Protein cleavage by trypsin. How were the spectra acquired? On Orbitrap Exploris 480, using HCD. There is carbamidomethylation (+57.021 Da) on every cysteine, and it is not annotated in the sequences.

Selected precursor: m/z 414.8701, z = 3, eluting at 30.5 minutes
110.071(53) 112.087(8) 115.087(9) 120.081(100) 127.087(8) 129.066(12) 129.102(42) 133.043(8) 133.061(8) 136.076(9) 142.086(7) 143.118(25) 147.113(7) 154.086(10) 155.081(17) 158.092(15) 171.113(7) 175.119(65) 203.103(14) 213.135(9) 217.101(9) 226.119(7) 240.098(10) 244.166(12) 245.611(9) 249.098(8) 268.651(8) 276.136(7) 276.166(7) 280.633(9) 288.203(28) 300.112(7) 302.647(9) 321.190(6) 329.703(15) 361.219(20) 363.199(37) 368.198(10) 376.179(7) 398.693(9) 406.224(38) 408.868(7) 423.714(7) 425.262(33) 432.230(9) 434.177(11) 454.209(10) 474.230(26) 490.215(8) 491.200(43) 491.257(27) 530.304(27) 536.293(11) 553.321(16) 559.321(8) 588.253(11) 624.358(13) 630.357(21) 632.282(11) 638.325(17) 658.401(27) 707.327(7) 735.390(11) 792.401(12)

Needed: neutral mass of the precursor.
The value is 1241.588 Da, the product of (m/z − 1.00728) and 3.

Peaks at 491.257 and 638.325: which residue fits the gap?
The residue mass of phenylalanine (F) is 147.068, which matches the gap of 147.068.

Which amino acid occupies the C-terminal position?
Residue: arginine (R).

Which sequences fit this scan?
QGQHGPFQSTR (0.99)

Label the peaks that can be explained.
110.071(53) [imm. H] 112.087(8) [imm. R-NH3] 115.087(9) [none] 120.081(100) [imm. F] 127.087(8) [GP-CO internal] 129.066(12) [none] 129.102(42) [none] 133.043(8) [none] 133.061(8) [none] 136.076(9) [none] 142.086(7) [none] 143.118(25) [none] 147.113(7) [none] 154.086(10) [none] 155.081(17) [GP internal] 158.092(15) [a2] 171.113(7) [none] 175.119(65) [y1] 203.103(14) [none] 213.135(9) [none] 217.101(9) [b4-H2O^2+] 226.119(7) [none] 240.098(10) [none] 244.166(12) [none] 245.611(9) [b5-H2O^2+] 249.098(8) [none] 268.651(8) [none] 276.136(7) [FQ internal] 276.166(7) [y2] 280.633(9) [none] 288.203(28) [none] 300.112(7) [none] 302.647(9) [none] 321.190(6) [none] 329.703(15) [none] 361.219(20) [none] 363.199(37) [y3] 368.198(10) [none] 376.179(7) [none] 398.693(9) [none] 406.224(38) [none] 408.868(7) [p-H2O^3+] 423.714(7) [none] 425.262(33) [none] 432.230(9) [none] 434.177(11) [b4-NH3] 454.209(10) [none] 474.230(26) [y4-NH3] 490.215(8) [b5-H2O] 491.200(43) [b5-NH3] 491.257(27) [y4] 530.304(27) [none] 536.293(11) [none] 553.321(16) [none] 559.321(8) [none] 588.253(11) [b6-NH3] 624.358(13) [none] 630.357(21) [none] 632.282(11) [none] 638.325(17) [y5] 658.401(27) [none] 707.327(7) [none] 735.390(11) [none] 792.401(12) [y7]

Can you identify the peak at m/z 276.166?
At m/z 276.166: y2, corresponding to the last 2 residues (TR), charge 1+.

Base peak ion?
The ion imm. F gives the peak at m/z 120.081; it corresponds to the immonium ion of phenylalanine.